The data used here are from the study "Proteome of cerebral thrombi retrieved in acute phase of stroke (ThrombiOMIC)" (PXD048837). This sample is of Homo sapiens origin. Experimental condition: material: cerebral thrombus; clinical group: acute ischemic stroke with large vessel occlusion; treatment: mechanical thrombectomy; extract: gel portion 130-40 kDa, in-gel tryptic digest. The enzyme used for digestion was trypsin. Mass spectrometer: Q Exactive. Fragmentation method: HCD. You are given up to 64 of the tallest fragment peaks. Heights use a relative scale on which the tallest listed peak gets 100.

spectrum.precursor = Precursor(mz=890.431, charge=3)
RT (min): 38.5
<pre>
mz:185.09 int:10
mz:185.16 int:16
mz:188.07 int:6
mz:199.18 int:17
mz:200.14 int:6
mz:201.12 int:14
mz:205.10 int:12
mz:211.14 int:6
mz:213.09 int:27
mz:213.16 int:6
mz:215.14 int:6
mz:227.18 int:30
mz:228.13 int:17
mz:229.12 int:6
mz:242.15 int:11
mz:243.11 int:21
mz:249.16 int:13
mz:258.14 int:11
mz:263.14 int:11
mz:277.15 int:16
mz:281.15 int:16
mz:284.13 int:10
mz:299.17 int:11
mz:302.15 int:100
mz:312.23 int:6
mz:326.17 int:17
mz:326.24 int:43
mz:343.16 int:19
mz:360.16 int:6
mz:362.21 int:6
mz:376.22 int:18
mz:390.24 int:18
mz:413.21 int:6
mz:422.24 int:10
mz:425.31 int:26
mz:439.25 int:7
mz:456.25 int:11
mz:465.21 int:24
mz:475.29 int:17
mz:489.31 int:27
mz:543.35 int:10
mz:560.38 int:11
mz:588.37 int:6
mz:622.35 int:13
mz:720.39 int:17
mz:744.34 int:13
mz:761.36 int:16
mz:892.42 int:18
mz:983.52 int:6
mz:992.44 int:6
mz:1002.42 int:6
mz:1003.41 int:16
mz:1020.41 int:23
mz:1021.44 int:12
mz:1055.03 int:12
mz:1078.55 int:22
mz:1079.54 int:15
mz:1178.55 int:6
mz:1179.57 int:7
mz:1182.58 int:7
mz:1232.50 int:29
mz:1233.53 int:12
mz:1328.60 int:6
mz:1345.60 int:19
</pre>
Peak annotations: 1232.50 (b12); 1345.60 (b13); 343.16 (b4); 228.13 (b3); 281.15 (y2); 1003.41 (b10-NH3); 263.14 (y2-H2O); 456.25 (b5); 200.14 (a3); 1002.42 (b10-H2O)
Likeliest peptide: GAVDIDDNGYPDLIVGAYGANQVAVY (confidence 0.90)
PTMs: none
Matched intensity: 15%
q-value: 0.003
Observed mass: 2668.271 Da